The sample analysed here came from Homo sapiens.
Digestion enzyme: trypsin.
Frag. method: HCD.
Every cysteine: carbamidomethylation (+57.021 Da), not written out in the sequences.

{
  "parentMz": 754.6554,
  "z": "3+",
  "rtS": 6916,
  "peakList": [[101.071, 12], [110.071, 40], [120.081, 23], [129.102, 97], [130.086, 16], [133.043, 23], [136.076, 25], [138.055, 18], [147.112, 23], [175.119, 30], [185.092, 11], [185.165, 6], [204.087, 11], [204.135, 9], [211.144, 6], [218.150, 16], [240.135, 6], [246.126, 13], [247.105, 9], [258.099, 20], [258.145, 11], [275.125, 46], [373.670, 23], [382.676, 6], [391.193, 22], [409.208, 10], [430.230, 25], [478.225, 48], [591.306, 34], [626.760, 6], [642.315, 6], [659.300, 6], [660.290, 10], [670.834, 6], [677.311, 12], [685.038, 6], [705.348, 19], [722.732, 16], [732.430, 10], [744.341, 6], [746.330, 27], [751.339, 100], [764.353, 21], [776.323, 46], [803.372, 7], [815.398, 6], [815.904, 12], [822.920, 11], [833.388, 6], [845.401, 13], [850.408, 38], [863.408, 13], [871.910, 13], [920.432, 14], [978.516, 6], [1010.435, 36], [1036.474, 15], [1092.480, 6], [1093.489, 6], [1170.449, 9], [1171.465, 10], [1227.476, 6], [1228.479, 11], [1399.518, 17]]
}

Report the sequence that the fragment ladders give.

In neutral form, the 3+ precursor at m/z 754.6554 has a mass of 2260.944 Da.

With water plus a proton (19.018) as the starting point, the y ladder from the C-terminus reads:
y1 175.119: +156.101 = R
y3 391.193: +216.074 = a gap consistent with D + T, or E + S
y4 478.225: +87.032 = S
y5 591.306: +113.081 = L/I
y6 751.339: +160.033 = C(+57.02)
y7 850.408: +99.069 = V
y8 1010.435: +160.027 = C(+57.02)
y9 1170.449: +160.014 = C(+57.02)
y10 1227.476: +57.027 = G
y12 1399.518: +172.042 = a gap consistent with D + G
Taking the last y ion from MH+ leaves 862.43 = a stretch that the mass alone does not identify

b series | from N-terminus | start H+ (1.007):
b2 275.125: +274.118 = tentatively H + H
b ion 677.311: +402.186 = a stretch that the mass alone does not identify
b ion 764.353: +87.042 = S
b ion 863.408: +99.055 = V
b ion 920.432: +57.024 = G
b ion 1092.480: +172.048 = a gap consistent with D + G

Joining the ladders at b 920.432 and y 1227.476: 115.05 = a stretch that the mass alone does not identify

Putting the steps together: [gap 274.118][gap 402.186]SVG[gap 115.05]GCCVCLS[gap 216.074]R. This is not a full sequence. Read L as L or I.

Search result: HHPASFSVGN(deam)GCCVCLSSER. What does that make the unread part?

274.118 Da is HH, whose residues add up to 274.118.
402.186 Da is PASF, whose residues add up to 402.190.
115.05 Da is N(deam), whose residues add up to 115.027.
216.074 Da is SE, whose residues add up to 216.075.
Total: 2260.941 Da calculated, 2260.944 Da from the precursor.

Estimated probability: 99%
Ion assignments: 175.119 [y1] | 391.193 [y3] | 478.225 [y4] | 591.306 [y5] | 751.339 [y6] | 850.408 [y7] | 1010.435 [y8] | 1170.449 [y9] | 1227.476 [y10] | 1399.518 [y12] | 275.125 [b2] | 677.311 [b6] | 764.353 [b7] | 382.676 [b7²⁺] | 863.408 [b8] | 920.432 [b9] | 1092.480 [b11] | 626.760 [b12²⁺] | 833.388 [y7-NH3] | 659.300 [b6-H2O] | 746.330 [b7-H2O] | 373.670 [b7-H2O²⁺] | 845.401 [b8-H2O] | 110.071 [Imm-H] | 120.081 [Imm-F] | 133.043 [Imm-C(cam)] | 1093.489 [b11+i]